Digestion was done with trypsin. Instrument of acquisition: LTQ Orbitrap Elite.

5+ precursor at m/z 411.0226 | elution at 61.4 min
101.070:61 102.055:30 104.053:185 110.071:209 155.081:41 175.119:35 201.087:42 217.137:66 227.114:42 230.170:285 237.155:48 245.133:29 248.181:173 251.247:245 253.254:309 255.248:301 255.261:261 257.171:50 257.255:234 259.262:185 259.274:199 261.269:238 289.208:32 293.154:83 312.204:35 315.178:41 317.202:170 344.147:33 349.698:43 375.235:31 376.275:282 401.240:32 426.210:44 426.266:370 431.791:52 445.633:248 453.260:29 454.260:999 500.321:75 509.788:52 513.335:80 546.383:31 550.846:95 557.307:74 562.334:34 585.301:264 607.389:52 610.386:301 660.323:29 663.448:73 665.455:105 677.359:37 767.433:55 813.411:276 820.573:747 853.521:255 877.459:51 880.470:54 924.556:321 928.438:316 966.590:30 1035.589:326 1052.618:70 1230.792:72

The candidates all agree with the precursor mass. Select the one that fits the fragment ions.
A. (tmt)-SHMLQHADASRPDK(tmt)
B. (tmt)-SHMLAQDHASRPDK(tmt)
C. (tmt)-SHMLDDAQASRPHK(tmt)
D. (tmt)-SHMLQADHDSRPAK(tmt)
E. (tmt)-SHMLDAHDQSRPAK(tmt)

C. Matched b and y ions per candidate: 7 for A, 7 for B, 16 for C, 7 for D and 8 for E.

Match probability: 99%
Ion assignments: 101.070 imm. Q; 104.053 imm. M; 110.071 imm. H; 217.137 internal ML-CO; 230.170 tag ion; 245.133 internal ML; 257.171 y2++; 289.208 a1; 293.154 b3++; 315.178 internal ASR; 317.202 b1; 344.147 internal LDD; 349.698 b4++; 375.235 y4-NH3++; 376.275 y1; 426.266 a2; 454.260 b2; 513.335 y2; 557.307 a3; 562.334 y8++; 585.301 b3; 610.386 y3; 677.359 y10++; 813.411 b5; 853.521 y5; 924.556 y6; 928.438 b6; 1035.589 y7-NH3; 1052.618 y7